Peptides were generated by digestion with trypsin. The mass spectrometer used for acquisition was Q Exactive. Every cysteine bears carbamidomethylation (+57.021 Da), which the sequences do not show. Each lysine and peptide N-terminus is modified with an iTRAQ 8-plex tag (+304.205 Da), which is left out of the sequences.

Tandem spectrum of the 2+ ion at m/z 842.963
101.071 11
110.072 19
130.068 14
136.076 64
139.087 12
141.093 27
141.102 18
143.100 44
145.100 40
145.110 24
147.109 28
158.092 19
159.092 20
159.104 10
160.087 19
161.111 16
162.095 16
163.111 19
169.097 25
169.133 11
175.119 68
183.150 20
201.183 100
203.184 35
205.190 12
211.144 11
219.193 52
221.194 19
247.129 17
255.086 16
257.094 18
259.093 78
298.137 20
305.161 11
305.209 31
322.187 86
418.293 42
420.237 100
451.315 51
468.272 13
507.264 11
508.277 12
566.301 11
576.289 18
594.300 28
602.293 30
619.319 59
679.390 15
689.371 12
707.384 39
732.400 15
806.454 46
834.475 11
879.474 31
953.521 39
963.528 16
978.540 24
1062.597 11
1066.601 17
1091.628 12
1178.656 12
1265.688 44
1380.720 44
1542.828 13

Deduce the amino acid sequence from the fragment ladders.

For the precursor at m/z 842.963 in charge state 2+, the neutral mass is 1683.911 Da.

Reading the y ions from the C-terminus, with water plus a proton (19.018) as the start:
y1 175.119: +156.101 = R
y2 322.187: +147.068 = F
y ion 619.319: +297.132 = an unresolved gap
y ion 732.400: +113.081 = L/I
y ion 879.474: +147.074 = F
y ion 978.540: +99.066 = V
y ion 1091.628: +113.088 = L/I
y ion 1178.656: +87.028 = S
y ion 1265.688: +87.032 = S
End of the y ladder to MH+: 419.23 = D with the terminal +304.21

b fragments, read from the N-terminus, starting with one proton (1.007):
b1 420.237: +419.230 = D with the terminal +304.21
b2 507.264: +87.027 = S
b3 594.300: +87.036 = S
b4 707.384: +113.084 = L/I
b5 806.454: +99.070 = V
b6 953.521: +147.067 = F
b7 1066.601: +113.080 = L/I

So far the sequence reads DSSLVFL{297.132}FR, with masses in place of the unread parts. L stands for leucine or isoleucine, which have the same mass.

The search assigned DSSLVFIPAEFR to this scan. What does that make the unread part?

- PAE: calculated 297.132, observed 297.132
Its calculated mass is 1683.914 Da, and the precursor gives 1683.911.

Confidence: 0.99
Labelled peaks: 141.10 (int(PA-CO)), 158.09 (y1-NH3), 169.10 (int(PA)), 175.12 (y1), 183.15 (int(IP-CO)), 211.14 (int(IP)), 298.14 (int(PAE)), 305.16 (y2-NH3), 322.19 (y2), 420.24 (b1), 507.26 (b2), 566.30 (a3), 576.29 (b3-H2O), 594.30 (b3), 602.29 (y5-NH3), 619.32 (y5), 679.39 (a4), 689.37 (b4-H2O), 707.38 (b4), 732.40 (y6), 806.45 (b5), 879.47 (y7), 953.52 (b6), 978.54 (y8), 1066.60 (b7), 1091.63 (y9), 1178.66 (y10), 1265.69 (y11)